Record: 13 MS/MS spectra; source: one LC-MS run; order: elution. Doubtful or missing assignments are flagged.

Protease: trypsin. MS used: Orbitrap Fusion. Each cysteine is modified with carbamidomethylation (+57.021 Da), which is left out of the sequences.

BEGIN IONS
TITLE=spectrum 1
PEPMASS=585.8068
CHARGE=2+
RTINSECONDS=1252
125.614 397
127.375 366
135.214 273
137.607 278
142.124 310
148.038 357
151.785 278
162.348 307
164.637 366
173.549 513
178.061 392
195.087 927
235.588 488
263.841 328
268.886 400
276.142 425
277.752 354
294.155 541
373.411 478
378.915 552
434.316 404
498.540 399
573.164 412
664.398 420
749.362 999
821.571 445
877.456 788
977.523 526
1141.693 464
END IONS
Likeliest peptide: GHVKPMATSSR - strong, 90%
Assignments:
749.362  y7
877.456  y8
195.087  b2
294.155  b3
276.142  b3-H2O

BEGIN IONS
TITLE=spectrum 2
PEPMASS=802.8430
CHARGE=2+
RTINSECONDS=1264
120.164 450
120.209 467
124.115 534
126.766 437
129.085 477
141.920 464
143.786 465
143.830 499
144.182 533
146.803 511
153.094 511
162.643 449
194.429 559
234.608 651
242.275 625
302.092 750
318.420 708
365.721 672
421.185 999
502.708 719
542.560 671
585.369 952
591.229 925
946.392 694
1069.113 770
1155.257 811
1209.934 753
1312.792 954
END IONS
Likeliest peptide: (-17.03)-QNNNHFAHHTCNK - strong, 90%
Assignments:
421.185  y3
591.229  b5
946.392  b8

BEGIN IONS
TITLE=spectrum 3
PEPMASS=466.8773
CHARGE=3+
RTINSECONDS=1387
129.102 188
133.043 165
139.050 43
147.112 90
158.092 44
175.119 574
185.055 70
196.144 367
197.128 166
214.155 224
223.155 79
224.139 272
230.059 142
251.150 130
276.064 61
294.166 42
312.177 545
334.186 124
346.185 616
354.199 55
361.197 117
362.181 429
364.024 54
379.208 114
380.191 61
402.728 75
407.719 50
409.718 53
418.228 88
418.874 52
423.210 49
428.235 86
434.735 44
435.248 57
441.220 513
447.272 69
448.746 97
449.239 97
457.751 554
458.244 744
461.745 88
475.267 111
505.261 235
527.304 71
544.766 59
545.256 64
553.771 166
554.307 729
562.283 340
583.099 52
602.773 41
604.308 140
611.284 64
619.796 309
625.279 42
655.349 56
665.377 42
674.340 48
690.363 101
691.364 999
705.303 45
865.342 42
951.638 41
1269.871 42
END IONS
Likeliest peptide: CDNSSQYVNRR - very strong, 99%
Assignments:
175.119  y1
354.199  y5 2+
418.228  y6 2+
461.745  y7 2+
505.261  y8 2+
562.283  y9 2+
619.796  y10 2+
276.064  b2
158.092  y1-NH3
428.235  y3-NH3
527.304  y4-NH3
690.363  y5-NH3
409.718  y6-NH3 2+
553.771  y9-NH3 2+
611.284  y10-NH3 2+
133.043  a1

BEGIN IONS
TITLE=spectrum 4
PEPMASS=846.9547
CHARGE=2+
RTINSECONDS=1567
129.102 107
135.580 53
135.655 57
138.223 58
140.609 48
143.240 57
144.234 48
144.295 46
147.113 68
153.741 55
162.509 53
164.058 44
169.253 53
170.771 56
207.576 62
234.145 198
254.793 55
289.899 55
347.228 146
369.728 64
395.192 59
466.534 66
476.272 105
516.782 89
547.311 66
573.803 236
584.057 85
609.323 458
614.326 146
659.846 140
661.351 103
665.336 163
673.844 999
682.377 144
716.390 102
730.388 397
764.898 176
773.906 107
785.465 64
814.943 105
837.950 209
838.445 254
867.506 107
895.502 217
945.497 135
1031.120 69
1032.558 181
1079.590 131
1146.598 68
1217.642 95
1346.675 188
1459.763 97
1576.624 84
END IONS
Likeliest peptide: LSEQRPALHNAELSK - very strong, 99%
Assignments:
147.113  y1
234.145  y2
347.228  y3
476.272  y4
547.311  y5
661.351  y6
1079.590  y10
682.377  y12 2+
614.326  b5
895.502  b8
1032.558  b9
516.782  b9 2+
1146.598  b10
573.803  b10 2+
1217.642  b11
609.323  b11 2+
1346.675  b12
673.844  b12 2+
1459.763  b13
730.388  b13 2+
773.906  b14 2+
129.102  y1-H2O
665.336  b12-NH3 2+
764.898  b14-H2O 2+
867.506  a8
837.950  precursor-H2O 2+
838.445  precursor-NH3 2+

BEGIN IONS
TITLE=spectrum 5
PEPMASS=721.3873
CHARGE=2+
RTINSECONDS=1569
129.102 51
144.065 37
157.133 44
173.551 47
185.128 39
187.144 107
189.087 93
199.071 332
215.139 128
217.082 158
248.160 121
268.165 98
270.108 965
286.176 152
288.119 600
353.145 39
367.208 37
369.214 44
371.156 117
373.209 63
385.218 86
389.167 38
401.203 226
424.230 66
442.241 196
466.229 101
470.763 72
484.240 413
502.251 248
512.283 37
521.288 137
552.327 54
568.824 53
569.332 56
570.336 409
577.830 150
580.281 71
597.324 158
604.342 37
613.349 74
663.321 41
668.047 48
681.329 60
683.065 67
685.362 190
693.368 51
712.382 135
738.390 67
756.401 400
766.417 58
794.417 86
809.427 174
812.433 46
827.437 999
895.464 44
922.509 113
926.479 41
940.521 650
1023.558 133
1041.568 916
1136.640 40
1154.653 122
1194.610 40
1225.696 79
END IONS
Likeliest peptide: DTALTIAADKGHTK - very strong, 99%
Assignments:
248.160  y2
385.218  y3
442.241  y4
570.336  y5
685.362  y6
756.401  y7
827.437  y8
940.521  y9
470.763  y9 2+
1041.568  y10
521.288  y10 2+
1154.653  y11
577.830  y11 2+
1225.696  y12
613.349  y12 2+
217.082  b2
288.119  b3
401.203  b4
502.251  b5
1194.610  b12
129.102  y1-H2O
367.208  y3-H2O
424.230  y4-H2O
552.327  y5-H2O
738.390  y7-H2O
809.427  y8-H2O
922.509  y9-H2O
1023.558  y10-H2O
512.283  y10-H2O 2+
1136.640  y11-H2O
568.824  y11-H2O 2+
604.342  y12-H2O 2+
199.071  b2-H2O
270.108  b3-H2O
484.240  b5-H2O
597.324  b6-H2O
189.087  a2
373.209  a4
712.382  precursor-H2O 2+
157.133  AL-CO internal
185.128  AL internal
187.144  LT-CO internal
215.139  LT internal
268.165  TAL-H2O internal
286.176  TAL internal

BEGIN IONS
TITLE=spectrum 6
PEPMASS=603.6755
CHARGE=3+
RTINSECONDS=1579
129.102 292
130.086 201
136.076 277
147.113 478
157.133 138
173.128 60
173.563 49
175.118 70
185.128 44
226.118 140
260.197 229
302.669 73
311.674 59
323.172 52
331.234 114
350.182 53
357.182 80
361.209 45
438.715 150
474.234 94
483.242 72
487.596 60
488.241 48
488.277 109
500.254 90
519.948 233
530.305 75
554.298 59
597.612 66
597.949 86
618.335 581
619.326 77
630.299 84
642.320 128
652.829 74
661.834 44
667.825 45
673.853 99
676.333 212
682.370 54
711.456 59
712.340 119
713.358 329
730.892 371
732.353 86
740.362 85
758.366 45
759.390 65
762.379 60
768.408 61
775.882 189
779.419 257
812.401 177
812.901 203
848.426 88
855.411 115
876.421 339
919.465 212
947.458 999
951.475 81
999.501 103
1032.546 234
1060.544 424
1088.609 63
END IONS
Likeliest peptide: RVQHTVYDVHSVLKK - strong, 90%
Assignments:
147.113  y1
711.456  y6
1088.609  y9
311.674  b5 2+
361.209  b6 2+
999.501  b8
500.254  b8 2+
661.834  b11 2+
129.102  y1-H2O
130.086  y1-NH3
302.669  b5-H2O 2+
652.829  b11-H2O 2+
759.390  b13-NH3 2+
136.076  imm Y

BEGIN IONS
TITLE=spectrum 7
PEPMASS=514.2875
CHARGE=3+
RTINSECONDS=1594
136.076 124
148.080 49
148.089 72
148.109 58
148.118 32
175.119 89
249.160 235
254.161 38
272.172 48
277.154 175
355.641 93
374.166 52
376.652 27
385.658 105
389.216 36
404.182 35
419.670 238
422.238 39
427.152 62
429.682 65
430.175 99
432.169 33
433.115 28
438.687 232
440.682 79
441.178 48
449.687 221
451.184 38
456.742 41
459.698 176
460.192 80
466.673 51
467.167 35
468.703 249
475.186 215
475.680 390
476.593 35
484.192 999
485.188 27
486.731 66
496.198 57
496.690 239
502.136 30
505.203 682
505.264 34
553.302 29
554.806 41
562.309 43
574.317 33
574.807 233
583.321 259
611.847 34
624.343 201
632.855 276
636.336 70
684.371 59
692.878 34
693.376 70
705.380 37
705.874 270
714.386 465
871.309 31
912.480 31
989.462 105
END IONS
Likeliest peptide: IYVPRPSYHRPR - very strong, 99%
Assignments:
175.119  y1
272.172  y2
912.480  y7
456.742  y7 2+
583.321  y9 2+
389.216  y9 3+
632.855  y10 2+
422.238  y10 3+
714.386  y11 2+
476.593  y11 3+
277.154  b2
254.161  y2-H2O
574.317  y9-H2O 2+
574.807  y9-NH3 2+
624.343  y10-NH3 2+
705.380  y11-H2O 2+
705.874  y11-NH3 2+
249.160  a2
136.076  imm Y

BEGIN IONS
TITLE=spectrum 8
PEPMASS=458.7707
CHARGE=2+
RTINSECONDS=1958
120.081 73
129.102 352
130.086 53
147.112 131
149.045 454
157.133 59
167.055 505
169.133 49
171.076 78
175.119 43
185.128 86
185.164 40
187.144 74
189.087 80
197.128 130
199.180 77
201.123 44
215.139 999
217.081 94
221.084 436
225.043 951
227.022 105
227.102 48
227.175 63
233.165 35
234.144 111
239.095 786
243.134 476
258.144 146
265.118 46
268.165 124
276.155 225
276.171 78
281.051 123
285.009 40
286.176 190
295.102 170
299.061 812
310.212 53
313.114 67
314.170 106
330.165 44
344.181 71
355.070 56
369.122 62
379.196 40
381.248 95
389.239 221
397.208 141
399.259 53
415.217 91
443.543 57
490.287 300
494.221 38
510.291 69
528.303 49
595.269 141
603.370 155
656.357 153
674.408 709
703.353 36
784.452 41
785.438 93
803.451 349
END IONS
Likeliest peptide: LEALTLEK - very strong, 99%
Assignments:
147.112  y1
276.155  y2
389.239  y3
490.287  y4
603.370  y5
674.408  y6
803.451  y7
243.134  b2
314.170  b3
528.303  b5
129.102  y1-H2O
130.086  y1-NH3
258.144  y2-H2O
785.438  y7-H2O
510.291  b5-H2O
215.139  a2
286.176  a3
344.181  TLE internal
399.259  ALTL internal
415.217  EALT internal

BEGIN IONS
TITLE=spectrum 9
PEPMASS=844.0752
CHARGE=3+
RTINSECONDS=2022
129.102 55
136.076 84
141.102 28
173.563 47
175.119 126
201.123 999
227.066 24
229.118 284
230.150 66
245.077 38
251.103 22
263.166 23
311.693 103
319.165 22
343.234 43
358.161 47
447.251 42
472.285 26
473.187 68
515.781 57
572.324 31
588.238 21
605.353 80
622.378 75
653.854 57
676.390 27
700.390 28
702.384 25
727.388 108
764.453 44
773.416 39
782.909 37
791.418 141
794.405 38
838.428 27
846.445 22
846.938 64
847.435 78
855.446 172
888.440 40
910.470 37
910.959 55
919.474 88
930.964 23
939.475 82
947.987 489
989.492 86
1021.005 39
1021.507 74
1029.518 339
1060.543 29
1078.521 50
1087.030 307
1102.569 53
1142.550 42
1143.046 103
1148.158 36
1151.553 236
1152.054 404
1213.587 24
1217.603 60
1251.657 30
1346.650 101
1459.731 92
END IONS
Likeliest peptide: DIEDYGQQQFYLHEAAPPPRR - very strong, 99%
Assignments:
175.119  y1
263.166  y4 2+
622.378  y5
311.693  y5 2+
764.453  y7
447.251  y8 2+
515.781  y9 2+
572.324  y10 2+
653.854  y11 2+
727.388  y12 2+
791.418  y13 2+
855.446  y14 2+
919.474  y15 2+
947.987  y16 2+
1029.518  y17 2+
1087.030  y18 2+
1151.553  y19 2+
229.118  b2
358.161  b3
473.187  b4
605.353  y5-NH3
676.390  y6-NH3
782.909  y13-NH3 2+
846.445  y14-H2O 2+
846.938  y14-NH3 2+
910.470  y15-H2O 2+
910.959  y15-NH3 2+
939.475  y16-NH3 2+
1021.005  y17-NH3 2+
1078.521  y18-NH3 2+
1142.550  y19-H2O 2+
1143.046  y19-NH3 2+
201.123  a2
227.066  ED-H2O internal
245.077  ED internal
136.076  imm Y
847.435  y14-NH3 2+ 13C
1021.507  y17-NH3 2+ 13C
1152.054  y19 2+ 13C

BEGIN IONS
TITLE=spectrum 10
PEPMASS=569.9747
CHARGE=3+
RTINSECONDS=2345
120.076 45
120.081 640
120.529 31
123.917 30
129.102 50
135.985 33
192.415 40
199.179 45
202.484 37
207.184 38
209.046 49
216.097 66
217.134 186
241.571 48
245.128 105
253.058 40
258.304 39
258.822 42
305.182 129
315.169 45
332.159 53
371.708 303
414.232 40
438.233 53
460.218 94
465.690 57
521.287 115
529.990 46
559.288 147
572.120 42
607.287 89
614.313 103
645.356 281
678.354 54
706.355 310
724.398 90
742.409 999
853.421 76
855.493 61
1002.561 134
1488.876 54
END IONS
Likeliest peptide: FPFSQVFLPPKDTGK - very strong, 99%
Assignments:
305.182  y3
645.356  y6
742.409  y7
371.708  y7 2+
855.493  y8
1002.561  y9
245.128  b2
607.287  b5
706.355  b6
853.421  b7
129.102  y1-H2O
724.398  y7-H2O
217.134  a2
216.097  SQ internal
315.169  SQV internal
332.159  PFS internal
438.233  PPKD internal
460.218  PFSQ internal
559.288  PFSQV internal
120.081  imm F

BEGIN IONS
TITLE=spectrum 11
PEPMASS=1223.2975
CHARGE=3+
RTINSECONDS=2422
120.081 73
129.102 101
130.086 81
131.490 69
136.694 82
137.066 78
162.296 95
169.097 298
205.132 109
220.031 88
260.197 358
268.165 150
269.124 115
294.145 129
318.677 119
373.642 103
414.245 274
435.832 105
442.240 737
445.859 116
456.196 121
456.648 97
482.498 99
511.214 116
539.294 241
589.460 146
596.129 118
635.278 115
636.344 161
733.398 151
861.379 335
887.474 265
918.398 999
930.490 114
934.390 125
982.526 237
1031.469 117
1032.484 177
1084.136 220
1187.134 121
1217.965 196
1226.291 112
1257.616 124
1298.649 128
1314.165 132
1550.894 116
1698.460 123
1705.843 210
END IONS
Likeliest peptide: ERGVPPPPGPPSEPVDWNFAQKELLEQQGIDIK - weak, 60%
Assignments:
260.197  y2
930.490  y8
442.240  b4
539.294  b5
636.344  b6
318.677  b6 2+
733.398  b7
887.474  b9
129.102  y1-H2O
130.086  y1-NH3
269.124  b2-NH3
414.245  a4
120.081  imm F

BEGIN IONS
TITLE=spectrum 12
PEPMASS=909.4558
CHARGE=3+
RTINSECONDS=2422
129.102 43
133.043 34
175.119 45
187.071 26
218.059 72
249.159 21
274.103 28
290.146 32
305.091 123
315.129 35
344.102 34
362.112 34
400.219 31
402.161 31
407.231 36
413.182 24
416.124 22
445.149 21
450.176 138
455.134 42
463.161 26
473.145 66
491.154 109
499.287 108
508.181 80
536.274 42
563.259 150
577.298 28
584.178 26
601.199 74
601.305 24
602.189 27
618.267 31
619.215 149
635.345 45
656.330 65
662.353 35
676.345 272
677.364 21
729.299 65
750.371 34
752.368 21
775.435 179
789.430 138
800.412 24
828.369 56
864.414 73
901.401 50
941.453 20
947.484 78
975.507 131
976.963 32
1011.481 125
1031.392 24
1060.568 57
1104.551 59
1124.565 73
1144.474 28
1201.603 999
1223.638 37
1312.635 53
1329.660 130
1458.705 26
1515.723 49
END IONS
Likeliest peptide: LYKGDVVPTCGGGAQVIFNDVEM(+15.99)LK - strong, 90%
Assignments:
407.231  y3
536.274  y4
635.345  y5
750.371  y6
864.414  y7
1011.481  y8
1124.565  y9
1223.638  y10
676.345  y11 2+
577.298  b5
775.435  b7
752.368  b15 2+
129.102  y1-H2O
800.412  y7-CH4SO
947.484  y8-CH4SO
1060.568  y9-CH4SO
249.159  a2
400.219  KGDV internal
133.043  imm C(cam)

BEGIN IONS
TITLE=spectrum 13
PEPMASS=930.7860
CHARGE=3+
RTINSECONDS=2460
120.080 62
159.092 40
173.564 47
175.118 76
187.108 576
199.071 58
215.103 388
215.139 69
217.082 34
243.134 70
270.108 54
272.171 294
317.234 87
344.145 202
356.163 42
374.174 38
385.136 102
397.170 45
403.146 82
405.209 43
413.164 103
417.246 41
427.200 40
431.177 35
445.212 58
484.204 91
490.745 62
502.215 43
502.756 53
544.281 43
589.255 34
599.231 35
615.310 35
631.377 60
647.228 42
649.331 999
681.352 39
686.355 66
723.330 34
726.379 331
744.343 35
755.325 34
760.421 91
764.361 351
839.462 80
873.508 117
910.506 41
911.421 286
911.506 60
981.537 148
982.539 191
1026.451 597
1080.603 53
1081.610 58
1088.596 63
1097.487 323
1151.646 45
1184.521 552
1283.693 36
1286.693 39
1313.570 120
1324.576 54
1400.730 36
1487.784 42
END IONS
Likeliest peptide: LEKEDEPEWFSGGPTSQLETIELR - strong, 90%
Assignments:
175.118  y1
417.246  y3
631.377  y5
760.421  y6
873.508  y7
1088.596  y9
1286.693  y11
1400.730  y13
1487.784  y14
243.134  b2
615.310  b5
744.343  b6
215.139  a2
120.080  imm F
159.092  imm W